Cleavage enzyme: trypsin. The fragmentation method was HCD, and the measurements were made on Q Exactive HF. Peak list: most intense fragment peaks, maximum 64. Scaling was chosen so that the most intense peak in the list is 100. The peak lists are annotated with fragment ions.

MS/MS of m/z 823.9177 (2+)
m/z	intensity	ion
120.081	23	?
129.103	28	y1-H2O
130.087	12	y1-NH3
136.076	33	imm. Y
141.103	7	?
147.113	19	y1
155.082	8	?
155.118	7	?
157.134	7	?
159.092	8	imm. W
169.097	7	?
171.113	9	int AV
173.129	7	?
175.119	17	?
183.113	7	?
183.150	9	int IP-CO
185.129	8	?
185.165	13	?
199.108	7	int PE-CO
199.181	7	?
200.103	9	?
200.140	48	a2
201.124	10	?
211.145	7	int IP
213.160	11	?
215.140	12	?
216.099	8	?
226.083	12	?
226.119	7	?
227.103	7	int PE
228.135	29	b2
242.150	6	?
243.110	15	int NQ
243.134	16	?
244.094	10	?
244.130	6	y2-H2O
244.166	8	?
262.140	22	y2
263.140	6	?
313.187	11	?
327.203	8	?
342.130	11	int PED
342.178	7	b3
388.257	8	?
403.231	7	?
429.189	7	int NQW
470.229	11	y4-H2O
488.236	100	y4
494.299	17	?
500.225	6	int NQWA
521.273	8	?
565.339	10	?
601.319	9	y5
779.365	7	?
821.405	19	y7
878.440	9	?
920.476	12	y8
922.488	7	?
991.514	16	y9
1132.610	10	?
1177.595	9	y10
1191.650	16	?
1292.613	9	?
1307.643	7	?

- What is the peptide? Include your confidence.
  NINQWAVGYIPEDK [secure]

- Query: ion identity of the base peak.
  The ion at m/z 488.236 is y4, corresponding to the last 4 residues (PEDK), charge 1+.